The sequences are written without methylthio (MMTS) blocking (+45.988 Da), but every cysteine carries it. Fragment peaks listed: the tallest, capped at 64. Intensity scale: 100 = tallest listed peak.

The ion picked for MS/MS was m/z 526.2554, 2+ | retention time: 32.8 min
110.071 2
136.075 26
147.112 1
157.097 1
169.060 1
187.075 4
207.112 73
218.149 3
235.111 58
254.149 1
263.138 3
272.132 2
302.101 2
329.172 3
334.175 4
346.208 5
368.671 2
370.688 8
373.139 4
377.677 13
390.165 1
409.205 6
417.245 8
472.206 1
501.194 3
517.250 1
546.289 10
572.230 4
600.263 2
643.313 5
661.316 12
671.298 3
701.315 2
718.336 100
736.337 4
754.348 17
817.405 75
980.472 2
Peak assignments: 136.075 (Y immonium) | 147.112 (y1) | 157.097 (internal VG) | 207.112 (a2) | 218.149 (y2) | 235.111 (b2) | 263.138 (internal YV) | 334.175 (b3) | 346.208 (y3) | 409.205 (y8(2+)) | 417.245 (y4) | 517.250 (precursor-H2O(2+)) | 546.289 (y5) | 661.316 (y6) | 701.315 (y7-NH3) | 718.336 (y7) | 817.405 (y8) | 980.472 (y9)
Sequence: AYVGDEAQAK [confident]
Modified residues: none | Molecular formula: C45H70N12O17 | Monoisotopic mass: 1050.4982 Da | Mass error: -1.8 ppm | Cleavages seen: 9 of 9 | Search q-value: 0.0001 | Cleavage: one end was not made by the enzyme

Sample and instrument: For digestion, trypsin was used. The spectra were recorded on LTQ Orbitrap Elite.